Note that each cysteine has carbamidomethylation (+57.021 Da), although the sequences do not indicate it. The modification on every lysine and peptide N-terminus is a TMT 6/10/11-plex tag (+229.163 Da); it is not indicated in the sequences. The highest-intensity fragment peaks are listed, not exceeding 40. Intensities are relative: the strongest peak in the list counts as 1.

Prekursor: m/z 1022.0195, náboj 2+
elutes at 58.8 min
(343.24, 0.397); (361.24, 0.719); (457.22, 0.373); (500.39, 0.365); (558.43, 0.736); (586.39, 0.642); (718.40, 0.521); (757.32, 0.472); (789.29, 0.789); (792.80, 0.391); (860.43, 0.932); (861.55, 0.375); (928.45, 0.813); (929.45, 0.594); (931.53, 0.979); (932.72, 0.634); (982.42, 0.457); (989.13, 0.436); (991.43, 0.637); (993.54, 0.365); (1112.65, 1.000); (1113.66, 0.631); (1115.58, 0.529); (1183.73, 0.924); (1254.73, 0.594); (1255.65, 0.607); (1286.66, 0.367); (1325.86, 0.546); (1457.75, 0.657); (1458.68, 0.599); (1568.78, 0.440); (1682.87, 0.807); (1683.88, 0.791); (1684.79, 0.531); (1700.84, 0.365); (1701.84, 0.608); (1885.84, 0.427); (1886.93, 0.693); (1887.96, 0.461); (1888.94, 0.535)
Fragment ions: 361.24 is y3 | 718.40 is y6 | 789.29 is y7 | 860.43 is y8 | 931.53 is y9 | 1115.58 is y11 | 1286.66 is y13 | 1457.75 is y15 | 1700.84 is y17 | 343.24 is b1 | 457.22 is b2 | 586.39 is b3 | 757.32 is b5 | 928.45 is b7 | 1112.65 is b9 | 1183.73 is b10 | 1254.73 is b11 | 1325.86 is b12 | 1682.87 is b15 | 558.43 is a3 | 861.55 is y8+i | 929.45 is b7+i | 932.72 is y9+i | 1113.66 is b9+i | 1458.68 is y15+i | 1683.88 is b15+i
Possible sequences:
- LNEGNGNALAAALEDEGR (confidence 99%)
Monoisotopic mass: 2042.0232 Da
Error: +0.6 ppm
Share of listed intensity explained: 71%
Backbone bonds with an ion: 10 of 17
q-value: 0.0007
Protein match: Calmodulin (PECAL_4P27440, A0A8J2SQT3)
Residues: 13035-13052
Protein's organism: Pelagomonas calceolata
Precursor neutral mass: 2042.024 Da
Order taken from the database: G4-N5, G6-N7, A8-L9, L13-D15, E16-R18

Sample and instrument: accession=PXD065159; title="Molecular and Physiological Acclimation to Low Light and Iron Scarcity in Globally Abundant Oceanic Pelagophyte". In terms of species, the sample is from Pelagomonas calceolata. Conditions of this sample: strain: CCMP1756; material: cells; medium: Aquil synthetic seawater; mixed conditions: iron replete, deplete and resupply at high and low light, day and night, plus pooled reference; fraction: 3. Peptides were produced with trypsin as the protease. Tandem mass spectra were obtained on LTQ Orbitrap Velos by means of CID fragmentation. Low-resolution MS/MS; allow 0.5 m/z on fragment masses.